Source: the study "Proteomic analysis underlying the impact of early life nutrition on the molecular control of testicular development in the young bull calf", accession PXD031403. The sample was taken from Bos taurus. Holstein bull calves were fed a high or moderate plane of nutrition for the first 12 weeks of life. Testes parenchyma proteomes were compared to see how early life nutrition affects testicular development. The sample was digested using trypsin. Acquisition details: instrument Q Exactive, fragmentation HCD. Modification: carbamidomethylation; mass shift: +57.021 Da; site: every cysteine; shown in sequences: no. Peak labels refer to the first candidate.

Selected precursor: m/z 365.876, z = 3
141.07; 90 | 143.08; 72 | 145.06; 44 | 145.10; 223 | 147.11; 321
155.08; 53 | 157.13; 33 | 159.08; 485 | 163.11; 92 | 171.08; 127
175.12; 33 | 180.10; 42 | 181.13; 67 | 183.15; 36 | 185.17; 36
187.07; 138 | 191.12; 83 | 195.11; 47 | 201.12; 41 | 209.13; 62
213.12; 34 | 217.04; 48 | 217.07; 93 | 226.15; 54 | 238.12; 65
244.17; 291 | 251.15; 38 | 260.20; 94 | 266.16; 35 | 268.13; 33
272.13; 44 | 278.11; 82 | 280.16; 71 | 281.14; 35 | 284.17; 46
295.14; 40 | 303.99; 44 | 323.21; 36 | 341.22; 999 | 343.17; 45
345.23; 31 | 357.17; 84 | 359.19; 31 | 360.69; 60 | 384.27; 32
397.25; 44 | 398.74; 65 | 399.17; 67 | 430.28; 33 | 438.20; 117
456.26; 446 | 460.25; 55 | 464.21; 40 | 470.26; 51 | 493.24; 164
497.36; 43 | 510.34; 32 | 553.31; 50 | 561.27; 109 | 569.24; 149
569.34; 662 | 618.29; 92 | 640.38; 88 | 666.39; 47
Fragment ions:
| m/z | ion |
|---|---|
| 147.11 | y1+ +K |
| 244.17 | y2+ +P |
| 341.22 | y3+ +P |
| 398.74 | y7++ |
| 266.16 | y7+++ |
| 187.07 | b2+ +DA |
| 569.34 | b5+ +LLR |
| 640.38 | b6+ +A |
| 226.15 | y2-H2O+ |
| 323.21 | y3-H2O+ |
| 159.08 | a2+ |
| 195.11 | PP internal |
| 343.17 | RAD internal |
| 456.26 | LRAD internal |
Peptide call: DALLRADPPK
How sure: almost certain
Formula: C48H82N14O15
Intensity explained: 53%
Order not fixed by the main ion series: D1-A2, L4-R5